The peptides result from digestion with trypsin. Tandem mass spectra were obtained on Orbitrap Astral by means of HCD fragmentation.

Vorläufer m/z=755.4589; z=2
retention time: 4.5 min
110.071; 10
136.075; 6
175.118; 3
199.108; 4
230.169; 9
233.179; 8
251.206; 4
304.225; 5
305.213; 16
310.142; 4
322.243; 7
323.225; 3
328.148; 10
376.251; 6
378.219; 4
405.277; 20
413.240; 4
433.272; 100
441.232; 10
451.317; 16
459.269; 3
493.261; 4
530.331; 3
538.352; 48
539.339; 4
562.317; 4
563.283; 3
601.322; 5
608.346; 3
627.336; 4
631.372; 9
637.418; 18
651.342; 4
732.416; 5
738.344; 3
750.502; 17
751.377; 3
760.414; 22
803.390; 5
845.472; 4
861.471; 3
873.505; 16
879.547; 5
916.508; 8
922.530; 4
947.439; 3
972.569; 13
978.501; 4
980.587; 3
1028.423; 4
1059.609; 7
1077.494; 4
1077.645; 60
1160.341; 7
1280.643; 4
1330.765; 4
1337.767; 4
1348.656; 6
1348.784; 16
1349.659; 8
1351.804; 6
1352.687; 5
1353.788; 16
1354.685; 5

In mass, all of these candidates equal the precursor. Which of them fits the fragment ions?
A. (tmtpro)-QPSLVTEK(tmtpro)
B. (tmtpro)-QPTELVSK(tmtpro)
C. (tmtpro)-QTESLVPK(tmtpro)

Candidate B, (tmtpro)-QPTELVSK(tmtpro). Per candidate, the matched b and y ions number 6 for A, 14 for B and 4 for C.

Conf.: 99%
What each peak is: 199.11 -> int PT; 305.21 -> whole tag; 310.14 -> int PTE-H2O; 328.15 -> int PTE; 405.28 -> a1; 433.27 -> b1; 441.23 -> int PTEL; 451.32 -> y1; 530.33 -> b2; 538.35 -> y2; 627.34 -> int PTELVS; 631.37 -> b3; 637.42 -> y3; 732.42 -> a4; 750.50 -> y4; 760.41 -> b4; 873.51 -> b5; 879.55 -> y5; 972.57 -> b6; 980.59 -> y6; 1059.61 -> b7; 1077.65 -> y7